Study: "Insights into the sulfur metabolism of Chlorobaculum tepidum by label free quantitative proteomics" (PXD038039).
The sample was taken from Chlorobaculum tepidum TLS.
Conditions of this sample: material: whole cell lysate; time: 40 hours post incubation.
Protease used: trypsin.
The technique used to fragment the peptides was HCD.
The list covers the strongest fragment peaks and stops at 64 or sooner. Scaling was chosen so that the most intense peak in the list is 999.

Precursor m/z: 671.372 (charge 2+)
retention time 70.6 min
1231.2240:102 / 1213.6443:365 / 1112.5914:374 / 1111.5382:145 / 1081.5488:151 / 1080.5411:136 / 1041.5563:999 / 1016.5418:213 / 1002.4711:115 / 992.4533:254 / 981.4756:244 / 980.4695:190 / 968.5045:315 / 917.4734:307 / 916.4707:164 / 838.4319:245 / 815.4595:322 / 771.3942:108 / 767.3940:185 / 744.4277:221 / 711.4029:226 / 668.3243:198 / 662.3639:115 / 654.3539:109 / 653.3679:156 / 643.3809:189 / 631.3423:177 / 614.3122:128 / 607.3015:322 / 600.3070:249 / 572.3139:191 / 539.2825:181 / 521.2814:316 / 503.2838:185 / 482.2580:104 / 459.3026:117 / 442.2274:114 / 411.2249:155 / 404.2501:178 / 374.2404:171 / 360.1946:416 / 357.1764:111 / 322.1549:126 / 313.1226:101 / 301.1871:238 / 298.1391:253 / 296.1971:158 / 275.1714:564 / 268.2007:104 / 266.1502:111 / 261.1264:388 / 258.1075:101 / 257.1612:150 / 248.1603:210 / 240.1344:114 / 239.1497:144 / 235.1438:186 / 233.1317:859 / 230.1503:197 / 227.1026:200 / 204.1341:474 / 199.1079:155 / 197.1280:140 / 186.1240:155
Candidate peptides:
1. KTAPEALQEVAGK	0.99
Modifications: none | Calculated mass: 1340.7300 Da | Explained intensity: 47% | Bond coverage: 10 of 12 | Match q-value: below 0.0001 | Source protein: Glycosyl hydrolase, family 65 (CT0838, Q8KE52) | Location: 535-547 | Stretches of unproven order: P4-E5, G12-K13
What each peak is: y2-H2O = 186.1240 | y2 = 204.1341 | b2 = 230.1503 | y3-H2O = 257.1612 | y3 = 275.1714 | APE internal = 298.1391 | b3 = 301.1871 | QEV internal = 357.1764 | y4 = 374.2404 | b8-H2O^2 = 411.2249 | EALQ internal = 442.2274 | y5 = 503.2838 | y10^2 = 521.2814 | PEALQ internal = 539.2825 | y6-NH3 = 614.3122 | y6 = 631.3423 | precursor-H2O^2 = 662.3639 | PEALQE internal = 668.3243 | b7 = 711.4029 | y7 = 744.4277 | y8 = 815.4595 | b9 = 968.5045 | y10 = 1041.5563 | y11 = 1112.5914 | y12 = 1213.6443